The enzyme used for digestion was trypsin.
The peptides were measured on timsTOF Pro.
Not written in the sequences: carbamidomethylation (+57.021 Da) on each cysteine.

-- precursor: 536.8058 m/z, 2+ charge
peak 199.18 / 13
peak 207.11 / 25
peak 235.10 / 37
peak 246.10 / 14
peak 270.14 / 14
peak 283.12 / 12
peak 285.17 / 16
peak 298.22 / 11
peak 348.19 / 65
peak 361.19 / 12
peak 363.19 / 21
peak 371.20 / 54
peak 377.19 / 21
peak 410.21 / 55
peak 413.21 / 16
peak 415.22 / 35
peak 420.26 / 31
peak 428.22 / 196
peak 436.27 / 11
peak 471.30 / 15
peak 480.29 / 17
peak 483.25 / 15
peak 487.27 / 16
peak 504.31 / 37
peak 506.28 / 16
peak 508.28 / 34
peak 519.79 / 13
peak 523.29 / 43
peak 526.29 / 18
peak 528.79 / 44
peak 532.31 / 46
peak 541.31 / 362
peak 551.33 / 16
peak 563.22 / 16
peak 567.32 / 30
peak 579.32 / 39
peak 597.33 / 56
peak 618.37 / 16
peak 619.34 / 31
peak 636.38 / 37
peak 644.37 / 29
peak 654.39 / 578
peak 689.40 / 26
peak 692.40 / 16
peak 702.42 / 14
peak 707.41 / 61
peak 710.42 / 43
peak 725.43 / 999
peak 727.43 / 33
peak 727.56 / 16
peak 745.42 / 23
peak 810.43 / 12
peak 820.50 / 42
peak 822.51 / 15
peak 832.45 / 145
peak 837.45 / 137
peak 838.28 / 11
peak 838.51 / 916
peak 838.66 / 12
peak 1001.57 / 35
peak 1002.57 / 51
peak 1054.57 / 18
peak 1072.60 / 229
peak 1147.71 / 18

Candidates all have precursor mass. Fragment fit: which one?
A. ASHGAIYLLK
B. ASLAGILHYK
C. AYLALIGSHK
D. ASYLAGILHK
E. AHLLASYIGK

C; AYLALIGSHK. Tally of matched b and y ions: 1 for A, 1 for B, 11 for C, 1 for D and 3 for E.

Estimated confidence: 99%
Explained peaks: a2 = 207.11, b2 = 235.10, b3 = 348.19, y3 = 371.20, y4-18 = 410.21, y4 = 428.22, a5 = 504.31, y5-18 = 523.29, b5 = 532.31, y5 = 541.31, y6-18 = 636.38, y6 = 654.39, b7 = 702.42, y7-18 = 707.41, y7 = 725.43, y8-18 = 820.50, y8 = 838.51, y9 = 1001.57, p = 1072.60